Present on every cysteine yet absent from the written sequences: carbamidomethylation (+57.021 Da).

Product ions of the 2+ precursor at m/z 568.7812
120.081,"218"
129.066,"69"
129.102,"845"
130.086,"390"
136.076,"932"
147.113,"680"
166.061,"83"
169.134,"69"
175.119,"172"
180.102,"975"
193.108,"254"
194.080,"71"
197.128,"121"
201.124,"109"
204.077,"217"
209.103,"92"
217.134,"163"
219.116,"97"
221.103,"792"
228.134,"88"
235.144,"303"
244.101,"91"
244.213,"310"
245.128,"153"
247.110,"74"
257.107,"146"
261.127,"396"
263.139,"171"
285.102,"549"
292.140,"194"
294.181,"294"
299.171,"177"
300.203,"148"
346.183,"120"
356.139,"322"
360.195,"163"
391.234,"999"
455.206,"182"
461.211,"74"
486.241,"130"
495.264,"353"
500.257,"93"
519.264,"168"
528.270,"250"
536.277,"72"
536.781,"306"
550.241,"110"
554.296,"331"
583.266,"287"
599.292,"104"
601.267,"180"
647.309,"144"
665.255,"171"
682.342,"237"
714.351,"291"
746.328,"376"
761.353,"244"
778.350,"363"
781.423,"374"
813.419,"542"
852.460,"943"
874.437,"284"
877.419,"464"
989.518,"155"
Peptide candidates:
- M(ox)HAVQYPFK (prob. 0.99)
Calculated monoisotopic mass: 1135.5485 Da
Precursor mass error: -0.5 ppm
Matched intensity: 58%
Cleavages seen: 8 of 8
Taxon: Entamoeba histolytica
Neutral mass: 1135.548 Da
Order taken from the database: none
Peak identities:
120.081: imm(F)
129.102: y1-H2O+
130.086: y1-NH3+
136.076: imm(Y)
147.113: y1+
209.103: internal HA
217.134: internal PF-CO
221.103: b2-CH4SO+
228.134: internal VQ
245.128: internal PF
257.107: a2+
285.102: b2+
292.140: b3-CH4SO+
294.181: y2+
299.171: internal AVQ
356.139: b3+
391.234: y3+
455.206: b4+
495.264: y8++
519.264: b5-CH4SO+
536.781: prec-CH4SO++
554.296: y4+
583.266: b5+
746.328: b6+
781.423: y6+
852.460: y7+
989.518: y8+

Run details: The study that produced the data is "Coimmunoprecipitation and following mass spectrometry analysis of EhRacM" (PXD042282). This sample is of Entamoeba histolytica HM-1:IMSS origin. Experimental condition: strain: HM-1:IMSS; material: trophozoites; genotype: empty vector (pEhEx-HA mock); treatment: DSP crosslinking; medium: BIS medium; extract: anti-HA co-immunoprecipitation eluate. Enzyme used for proteolysis: trypsin. Recorded on Orbitrap Fusion Lumos.